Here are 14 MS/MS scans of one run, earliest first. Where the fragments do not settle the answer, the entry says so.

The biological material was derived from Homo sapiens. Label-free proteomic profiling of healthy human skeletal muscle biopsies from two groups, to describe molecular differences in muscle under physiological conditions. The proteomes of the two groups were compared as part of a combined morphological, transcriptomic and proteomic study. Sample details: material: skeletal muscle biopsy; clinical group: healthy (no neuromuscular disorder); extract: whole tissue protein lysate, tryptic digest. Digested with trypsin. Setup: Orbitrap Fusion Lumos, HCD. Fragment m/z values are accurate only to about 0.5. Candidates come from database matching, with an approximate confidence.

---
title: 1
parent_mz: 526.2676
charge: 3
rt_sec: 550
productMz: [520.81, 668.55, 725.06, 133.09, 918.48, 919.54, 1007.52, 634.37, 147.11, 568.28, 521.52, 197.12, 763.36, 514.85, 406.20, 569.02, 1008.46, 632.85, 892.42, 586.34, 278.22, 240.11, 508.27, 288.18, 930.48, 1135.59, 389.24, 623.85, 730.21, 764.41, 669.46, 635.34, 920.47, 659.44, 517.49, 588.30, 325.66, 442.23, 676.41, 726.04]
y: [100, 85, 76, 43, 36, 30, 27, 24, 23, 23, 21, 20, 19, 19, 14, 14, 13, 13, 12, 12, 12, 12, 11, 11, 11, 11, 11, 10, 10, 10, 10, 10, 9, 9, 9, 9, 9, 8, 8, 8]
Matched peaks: y1 at 147.11, y2 at 278.22, y3-NH3 at 389.24, y3 at 406.20, b4 at 442.23, y9^2 at 568.28, b10^2 at 586.34, y10-H2O^2 at 623.85, y10^2 at 632.85, y5 at 634.37, y5 M+1 at 635.34, y11-H2O^2 at 659.44, y11^2 at 668.55, y12^2 at 725.06, y6 at 763.36, y6 M+1 at 764.41, y7 at 892.42, y8 at 1007.52, y8 M+1 at 1008.46, y9 at 1135.59
Putative IDs:
1. KIAEKDEEIDQMK: very high

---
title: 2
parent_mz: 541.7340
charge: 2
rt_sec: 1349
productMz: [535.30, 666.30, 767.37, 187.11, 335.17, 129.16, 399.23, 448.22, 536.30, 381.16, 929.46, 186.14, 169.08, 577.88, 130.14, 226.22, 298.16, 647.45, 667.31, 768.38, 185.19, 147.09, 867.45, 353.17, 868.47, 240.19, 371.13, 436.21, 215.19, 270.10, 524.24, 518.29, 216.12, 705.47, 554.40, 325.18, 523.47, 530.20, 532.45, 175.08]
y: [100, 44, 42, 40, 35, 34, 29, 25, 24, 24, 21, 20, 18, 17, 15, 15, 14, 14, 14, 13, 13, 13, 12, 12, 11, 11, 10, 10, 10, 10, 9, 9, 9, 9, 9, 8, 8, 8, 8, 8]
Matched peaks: b2-H2O at 169.08, y1 at 175.08, b2 at 187.11, b3-H2O at 298.16, y3 at 335.17, b4-H2O at 399.23, y4 at 448.22, y5-NH3 at 518.29, b5-H2O at 530.20, y5 at 535.30, y5 M+1 at 536.30, y6 at 666.30, y6 M+1 at 667.31, y7 at 767.37, y7 M+1 at 768.38
Putative IDs:
1. EGETMSLGCR: high

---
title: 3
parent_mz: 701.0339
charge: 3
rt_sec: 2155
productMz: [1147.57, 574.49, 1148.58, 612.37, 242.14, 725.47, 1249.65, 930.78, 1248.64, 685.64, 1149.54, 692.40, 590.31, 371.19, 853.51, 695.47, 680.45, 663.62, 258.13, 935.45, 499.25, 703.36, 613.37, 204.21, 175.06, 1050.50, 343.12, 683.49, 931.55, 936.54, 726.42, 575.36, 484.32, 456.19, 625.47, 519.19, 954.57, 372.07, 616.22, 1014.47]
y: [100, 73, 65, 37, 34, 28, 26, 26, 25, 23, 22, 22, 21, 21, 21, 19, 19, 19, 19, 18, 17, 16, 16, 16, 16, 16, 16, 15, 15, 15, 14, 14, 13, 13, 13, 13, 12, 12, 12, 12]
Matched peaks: y2 at 204.21, b2 at 242.14, b5 at 499.25, y10^2 at 574.49, y5 at 590.31, b6 at 612.37, b6 M+1 at 613.37, y18^3 at 663.62, y6 at 703.36, b7 at 725.47, b7 M+1 at 726.42, b8 at 853.51, y17^2 at 930.78, y8 at 935.45, b9 at 954.57, y9 at 1050.50, y10 at 1147.57, y10 M+1 at 1148.58, y11 at 1248.64
Putative IDs:
1. LKGEALLQTPDCEIKEEGK: high

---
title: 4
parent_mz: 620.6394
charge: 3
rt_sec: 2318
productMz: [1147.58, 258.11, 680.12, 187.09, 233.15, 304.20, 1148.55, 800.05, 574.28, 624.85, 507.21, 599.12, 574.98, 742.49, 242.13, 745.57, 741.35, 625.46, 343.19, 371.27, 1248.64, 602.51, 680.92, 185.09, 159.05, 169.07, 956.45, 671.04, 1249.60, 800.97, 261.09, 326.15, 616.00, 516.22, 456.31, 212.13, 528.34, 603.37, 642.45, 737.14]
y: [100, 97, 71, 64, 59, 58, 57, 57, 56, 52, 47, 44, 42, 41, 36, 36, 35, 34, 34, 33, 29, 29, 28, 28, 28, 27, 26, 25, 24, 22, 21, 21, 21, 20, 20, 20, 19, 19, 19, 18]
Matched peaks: a2 at 159.05, b2-H2O at 169.07, b2 at 187.09, b3 at 258.11, b4 at 371.27, a5 at 456.31, y10^2 at 574.28, y11-H2O^2 at 616.00, y11^2 at 624.85, y13^2 at 745.57, y10 at 1147.58, y10 M+1 at 1148.55, y11 at 1248.64, y11 M+1 at 1249.60
Putative IDs:
1. GEALLQTPDCEIKEEGK: high

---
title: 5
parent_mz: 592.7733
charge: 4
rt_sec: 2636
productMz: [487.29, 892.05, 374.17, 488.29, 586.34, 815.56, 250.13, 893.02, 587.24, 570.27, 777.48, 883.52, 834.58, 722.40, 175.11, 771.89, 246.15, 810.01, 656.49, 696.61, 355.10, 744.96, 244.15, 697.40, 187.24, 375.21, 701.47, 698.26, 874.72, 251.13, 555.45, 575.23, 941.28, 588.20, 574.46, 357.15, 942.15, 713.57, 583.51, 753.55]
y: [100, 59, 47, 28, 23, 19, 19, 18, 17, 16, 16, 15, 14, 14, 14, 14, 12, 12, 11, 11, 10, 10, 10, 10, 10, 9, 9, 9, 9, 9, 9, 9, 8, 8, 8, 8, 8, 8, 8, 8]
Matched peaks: y1 at 175.11, y4^2 at 244.15, y2 at 246.15, a2 at 250.13, y3-NH3 at 357.15, y3 at 374.17, y3 M+1 at 375.21, y4 at 487.29, y4 M+1 at 488.29, y5 at 586.34, y6 at 701.47, b11^2 at 713.57, b12^2 at 777.48, y7 at 815.56, b13^2 at 834.58, b14^2 at 892.05, b15^2 at 941.28
Putative IDs:
1. NYLHQWMCHPDQNDVIQAR: high

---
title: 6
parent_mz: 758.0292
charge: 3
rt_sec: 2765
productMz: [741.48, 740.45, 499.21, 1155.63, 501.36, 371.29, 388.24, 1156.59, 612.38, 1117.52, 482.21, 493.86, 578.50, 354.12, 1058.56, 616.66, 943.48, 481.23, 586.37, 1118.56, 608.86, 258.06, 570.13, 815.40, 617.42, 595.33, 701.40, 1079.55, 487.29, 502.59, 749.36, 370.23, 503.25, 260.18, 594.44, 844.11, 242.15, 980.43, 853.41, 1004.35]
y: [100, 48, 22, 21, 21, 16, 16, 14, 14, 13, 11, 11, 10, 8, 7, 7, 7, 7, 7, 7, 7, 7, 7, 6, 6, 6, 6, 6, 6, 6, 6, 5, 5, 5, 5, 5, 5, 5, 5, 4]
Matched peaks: y4 at 487.29, b8-H2O^2 at 493.86, y10^2 at 578.50, y5 at 586.37, y6 at 701.40, y7 at 815.40, b14^2 at 844.11, y8 at 943.48, b8 at 1004.35, y9 at 1058.56, b9 at 1117.52, b9 M+1 at 1118.56, y10 at 1155.63, y10 M+1 at 1156.59
Putative IDs:
1. HPLHEWTCLPDQNDVIQAR: high

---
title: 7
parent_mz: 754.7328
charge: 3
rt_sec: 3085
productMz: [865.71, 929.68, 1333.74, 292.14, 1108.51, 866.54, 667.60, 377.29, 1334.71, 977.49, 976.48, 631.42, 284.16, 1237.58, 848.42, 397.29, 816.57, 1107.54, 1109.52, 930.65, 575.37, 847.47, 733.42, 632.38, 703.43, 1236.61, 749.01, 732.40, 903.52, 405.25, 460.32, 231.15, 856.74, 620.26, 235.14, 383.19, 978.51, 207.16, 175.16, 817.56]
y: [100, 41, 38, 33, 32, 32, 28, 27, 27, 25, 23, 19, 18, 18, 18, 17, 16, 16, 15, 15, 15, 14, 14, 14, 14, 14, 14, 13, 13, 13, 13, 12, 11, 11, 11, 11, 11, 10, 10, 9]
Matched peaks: y1 at 175.16, a2 at 207.16, b2 at 235.14, b3 at 292.14, a4 at 377.29, b4 at 405.25, y4 at 460.32, y5 at 575.37, y17^3 at 620.26, y12^2 at 667.60, y6 at 703.43, prec-H2O^3 at 749.01, y7 at 816.57, y7 M+1 at 817.56, y16-H2O^2 at 856.74, y16^2 at 865.71, y8 at 903.52, y17^2 at 929.68, y11 at 1236.61, y12 at 1333.74, y12 M+1 at 1334.71
Putative IDs:
1. YAGLKPGELPTCESLKDTIAR: high

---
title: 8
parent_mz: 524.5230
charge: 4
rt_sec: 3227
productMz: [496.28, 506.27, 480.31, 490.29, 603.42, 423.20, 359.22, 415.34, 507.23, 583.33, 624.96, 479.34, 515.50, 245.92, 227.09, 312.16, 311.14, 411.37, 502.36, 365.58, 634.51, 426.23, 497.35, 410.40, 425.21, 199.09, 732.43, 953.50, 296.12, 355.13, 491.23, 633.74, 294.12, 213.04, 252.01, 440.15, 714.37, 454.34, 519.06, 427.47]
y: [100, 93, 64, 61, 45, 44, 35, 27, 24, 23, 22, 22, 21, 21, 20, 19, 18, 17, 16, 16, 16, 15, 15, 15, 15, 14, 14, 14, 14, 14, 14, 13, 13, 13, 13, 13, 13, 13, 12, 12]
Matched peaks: b2-NH3 at 227.09, y4^2 or y2 at 245.92, b6^2 at 355.13, y3 at 359.22, y7^2 at 415.34, b11^3 at 423.20, y4 at 490.29, y4 M+1 at 491.23, b10^2 at 583.33, y5 at 603.42, b11-H2O^2 at 624.96, b11^2 at 633.74, y6-H2O at 714.37, y6 at 732.43, b8 at 953.50
Putative IDs:
1. DKTQVHIMPDTPEIMLAR: very high

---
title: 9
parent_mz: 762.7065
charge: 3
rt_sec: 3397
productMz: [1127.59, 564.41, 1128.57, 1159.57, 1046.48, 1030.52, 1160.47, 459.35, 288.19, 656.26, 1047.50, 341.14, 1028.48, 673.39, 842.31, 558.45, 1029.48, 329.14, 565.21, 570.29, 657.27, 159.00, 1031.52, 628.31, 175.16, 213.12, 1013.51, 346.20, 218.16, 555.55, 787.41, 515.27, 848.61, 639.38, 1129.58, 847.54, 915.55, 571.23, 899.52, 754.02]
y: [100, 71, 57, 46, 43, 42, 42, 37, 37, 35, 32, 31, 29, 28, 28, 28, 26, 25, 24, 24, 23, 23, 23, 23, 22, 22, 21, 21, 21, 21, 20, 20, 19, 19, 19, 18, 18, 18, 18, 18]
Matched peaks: imm(W) at 159.00, y2 at 218.16, b5^2 or y3-NH3 at 329.14, y3 at 346.20, y4 at 459.35, y10-H2O^2 at 555.55, y5 at 558.45, y10^2 at 564.41, a5 at 628.31, b5-NH3 at 639.38, b5 at 656.26, y6 at 673.39, y7 at 787.41, b6 at 842.31, y8 at 915.55, y9-NH3 at 1013.51, b8-H2O at 1028.48, y9 at 1030.52, y9 M+1 at 1031.52, b8 at 1046.48, b8 M+1 at 1047.50, y10 at 1127.59, y10 M+1 at 1128.57, b9 at 1159.57, b9 M+1 at 1160.47
Putative IDs:
1. NYLHQWTCLPDQNDVIQAK: high

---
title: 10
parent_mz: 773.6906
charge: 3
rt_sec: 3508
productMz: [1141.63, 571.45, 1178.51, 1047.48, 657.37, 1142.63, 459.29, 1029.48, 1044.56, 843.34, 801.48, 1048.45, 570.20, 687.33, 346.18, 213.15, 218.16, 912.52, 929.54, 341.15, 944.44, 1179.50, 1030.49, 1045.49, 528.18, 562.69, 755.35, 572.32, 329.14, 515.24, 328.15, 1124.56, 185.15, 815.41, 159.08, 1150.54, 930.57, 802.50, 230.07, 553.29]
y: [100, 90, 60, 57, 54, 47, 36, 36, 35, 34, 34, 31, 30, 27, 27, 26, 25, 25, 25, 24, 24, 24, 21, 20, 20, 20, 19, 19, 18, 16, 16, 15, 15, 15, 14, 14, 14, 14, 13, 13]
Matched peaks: imm(W) at 159.08, y2 at 218.16, y3-H2O at 328.15, b5^2 or y3-NH3 at 329.14, y3 at 346.18, y4 at 459.29, b4 at 528.18, y10^2 at 571.45, b5 at 657.37, y6 at 687.33, y7 at 801.48, y7 M+1 at 802.50, a6 at 815.41, b6 at 843.34, y8-NH3 at 912.52, y8 at 929.54, y8 M+1 at 930.57, b7 at 944.44, b8-H2O at 1029.48, b8-H2O M+1 at 1030.49, y9 at 1044.56, y9 M+1 at 1045.49, b8 at 1047.48, b8 M+1 at 1048.45, y10-NH3 at 1124.56, y10 at 1141.63, y10 M+1 at 1142.63, b9 at 1178.51, b9 M+1 at 1179.50
Putative IDs:
1. NYLHEWTCMPDQNDIIQAK: high

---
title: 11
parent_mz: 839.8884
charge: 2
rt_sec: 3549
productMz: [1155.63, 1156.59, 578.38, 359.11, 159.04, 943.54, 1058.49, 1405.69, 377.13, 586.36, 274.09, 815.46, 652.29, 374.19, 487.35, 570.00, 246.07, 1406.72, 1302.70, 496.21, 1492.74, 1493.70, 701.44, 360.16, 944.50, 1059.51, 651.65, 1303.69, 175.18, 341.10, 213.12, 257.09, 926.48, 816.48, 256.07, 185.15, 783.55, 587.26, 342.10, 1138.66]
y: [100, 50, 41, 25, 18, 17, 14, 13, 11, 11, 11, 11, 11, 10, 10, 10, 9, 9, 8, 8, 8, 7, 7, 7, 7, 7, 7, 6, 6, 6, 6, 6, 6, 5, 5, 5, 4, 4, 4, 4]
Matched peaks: y1 at 175.18, a2 or y2 at 246.07, b2-H2O at 256.07, b2-NH3 at 257.09, b2 at 274.09, b3-H2O at 359.11, y3 at 374.19, b3 at 377.13, y4 at 487.35, a4 at 496.21, y10^2 at 578.38, y5 at 586.36, y5 M+1 at 587.26, y11^2 at 652.29, y6 at 701.44, y7 at 815.46, y7 M+1 at 816.48, y8-NH3 at 926.48, y8 at 943.54, y8 M+1 at 944.50, y9 at 1058.49, y9 M+1 at 1059.51, y10-NH3 at 1138.66, y10 at 1155.63, y10 M+1 at 1156.59, y11 at 1302.70, y11 M+1 at 1303.69, y12 at 1405.69, y12 M+1 at 1406.72, y13 at 1492.74, y13 M+1 at 1493.70
Putative IDs:
1. WSCFPDQNDVIQAR: high

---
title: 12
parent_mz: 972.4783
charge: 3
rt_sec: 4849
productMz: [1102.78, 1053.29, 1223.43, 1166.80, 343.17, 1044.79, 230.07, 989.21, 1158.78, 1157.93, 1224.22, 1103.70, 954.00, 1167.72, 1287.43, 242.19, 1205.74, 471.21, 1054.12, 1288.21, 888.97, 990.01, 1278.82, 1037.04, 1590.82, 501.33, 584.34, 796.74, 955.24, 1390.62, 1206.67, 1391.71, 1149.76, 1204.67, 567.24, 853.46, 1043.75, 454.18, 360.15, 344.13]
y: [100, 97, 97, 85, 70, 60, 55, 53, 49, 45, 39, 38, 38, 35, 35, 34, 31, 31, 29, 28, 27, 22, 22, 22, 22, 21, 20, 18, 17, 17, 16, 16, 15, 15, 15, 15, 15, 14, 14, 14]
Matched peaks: b2 at 230.07, y2-H2O at 242.19, b3 at 343.17, y6^2 at 360.15, b4-NH3 at 454.18, b4 at 471.21, y4 at 501.33, b5-NH3 or y9^2 at 567.24, b5 at 584.34, y15^2 at 853.46, y16^2 at 888.97, y18^2 at 989.21, y19^2 at 1053.29, y20^2 at 1102.78, y21^2 at 1166.80, y10 at 1204.67, y22^2 at 1223.43, y23^2 at 1287.43, y12 at 1390.62, y12 M+1 at 1391.71, y14 at 1590.82
Putative IDs:
1. NDLQLQVQAEADSLADAEERCDQLIK: high

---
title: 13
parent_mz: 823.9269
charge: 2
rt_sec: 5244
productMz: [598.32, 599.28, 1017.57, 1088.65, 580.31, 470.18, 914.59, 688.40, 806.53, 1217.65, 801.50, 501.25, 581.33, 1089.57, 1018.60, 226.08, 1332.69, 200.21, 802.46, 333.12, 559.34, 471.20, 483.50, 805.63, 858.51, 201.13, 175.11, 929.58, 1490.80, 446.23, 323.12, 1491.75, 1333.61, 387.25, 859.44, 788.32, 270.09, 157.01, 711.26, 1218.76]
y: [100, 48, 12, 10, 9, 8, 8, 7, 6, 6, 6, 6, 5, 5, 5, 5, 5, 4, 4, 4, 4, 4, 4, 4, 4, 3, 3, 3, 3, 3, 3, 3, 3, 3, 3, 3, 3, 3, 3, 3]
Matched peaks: b2 at 157.01, y1 at 175.11, y3 at 333.12, y4 at 446.23, y6 at 688.40, y7 at 801.50, y8 at 914.59, y9 at 1017.57, y9 M+1 at 1018.60, y10 at 1088.65, y10 M+1 at 1089.57, y11 at 1217.65, y11 M+1 at 1218.76, y12 at 1332.69, y12 M+1 at 1333.61, y14 at 1490.80, y14 M+1 at 1491.75
Putative IDs:
1. GVGTDEACLIEILASR: high

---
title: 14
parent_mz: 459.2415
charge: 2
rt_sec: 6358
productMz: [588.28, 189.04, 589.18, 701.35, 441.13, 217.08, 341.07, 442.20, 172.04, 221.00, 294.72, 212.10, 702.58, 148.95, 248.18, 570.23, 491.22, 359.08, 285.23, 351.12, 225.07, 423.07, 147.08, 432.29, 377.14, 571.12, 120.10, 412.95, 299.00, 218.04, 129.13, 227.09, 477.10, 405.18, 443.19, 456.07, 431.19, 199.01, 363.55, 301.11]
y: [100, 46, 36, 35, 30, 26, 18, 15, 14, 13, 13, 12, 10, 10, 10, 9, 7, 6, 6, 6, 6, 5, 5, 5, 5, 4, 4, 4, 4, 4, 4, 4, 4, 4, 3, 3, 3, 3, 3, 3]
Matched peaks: y1-H2O at 129.13, y1 at 147.08, a2 at 189.04, b2-H2O at 199.01, b2 at 217.08, y2 at 248.18, y5^2 at 294.72, y3-H2O at 359.08, y3 at 377.14, y4 at 491.22, y5-H2O at 570.23, y5-H2O M+1 at 571.12, y5 at 588.28, y5 M+1 at 589.18, y6 at 701.35
Putative IDs:
1. CIIPNETK: low
2. CLIPNETK: low